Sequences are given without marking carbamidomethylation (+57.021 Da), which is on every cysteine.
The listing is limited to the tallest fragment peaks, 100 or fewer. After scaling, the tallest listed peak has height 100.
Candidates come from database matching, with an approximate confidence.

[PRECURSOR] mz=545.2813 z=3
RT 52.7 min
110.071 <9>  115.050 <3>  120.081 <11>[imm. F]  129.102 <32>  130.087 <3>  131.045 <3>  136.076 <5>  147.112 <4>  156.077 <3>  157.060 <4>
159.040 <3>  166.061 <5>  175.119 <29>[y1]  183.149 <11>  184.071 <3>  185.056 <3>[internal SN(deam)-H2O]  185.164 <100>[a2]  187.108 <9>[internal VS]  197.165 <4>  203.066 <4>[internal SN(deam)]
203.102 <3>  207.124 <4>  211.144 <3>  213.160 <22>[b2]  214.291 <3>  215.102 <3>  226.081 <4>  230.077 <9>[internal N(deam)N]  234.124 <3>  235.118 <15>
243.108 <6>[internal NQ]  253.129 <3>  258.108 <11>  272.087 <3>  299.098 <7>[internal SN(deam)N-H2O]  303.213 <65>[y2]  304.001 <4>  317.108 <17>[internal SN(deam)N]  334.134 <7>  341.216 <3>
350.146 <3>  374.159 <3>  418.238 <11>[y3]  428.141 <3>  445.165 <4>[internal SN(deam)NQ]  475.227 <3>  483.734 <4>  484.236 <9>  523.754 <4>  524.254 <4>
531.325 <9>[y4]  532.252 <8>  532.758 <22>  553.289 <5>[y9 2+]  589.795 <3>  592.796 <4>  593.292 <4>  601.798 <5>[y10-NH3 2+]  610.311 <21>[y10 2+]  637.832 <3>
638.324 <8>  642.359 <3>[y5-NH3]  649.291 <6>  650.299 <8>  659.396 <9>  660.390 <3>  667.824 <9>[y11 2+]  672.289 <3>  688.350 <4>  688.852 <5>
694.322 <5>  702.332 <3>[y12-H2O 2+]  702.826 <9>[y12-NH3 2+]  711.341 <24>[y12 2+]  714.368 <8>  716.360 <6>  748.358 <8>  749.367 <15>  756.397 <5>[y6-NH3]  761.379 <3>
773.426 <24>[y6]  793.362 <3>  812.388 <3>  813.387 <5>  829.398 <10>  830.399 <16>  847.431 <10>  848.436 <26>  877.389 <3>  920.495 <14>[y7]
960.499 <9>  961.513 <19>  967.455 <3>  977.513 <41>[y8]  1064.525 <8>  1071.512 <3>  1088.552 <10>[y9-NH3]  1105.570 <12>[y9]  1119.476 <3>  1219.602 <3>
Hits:
1. LVSN(deam)NQGFNQIDKR - 0.98
Formula: C69H112N22O24 | Matched intensity: 52% | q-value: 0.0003 | Neutral mass: 1632.822 Da | Residues whose order the peaks leave open: L1-V2, N9-Q10

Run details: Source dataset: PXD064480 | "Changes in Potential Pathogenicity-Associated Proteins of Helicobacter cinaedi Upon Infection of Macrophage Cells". The origin of the sample is Helicobacter cinaedi CCUG 18818 = ATCC BAA-847. Sample conditions: strain: ATCC BAA-847. For digestion, trypsin was used. Instrument: Q Exactive HF.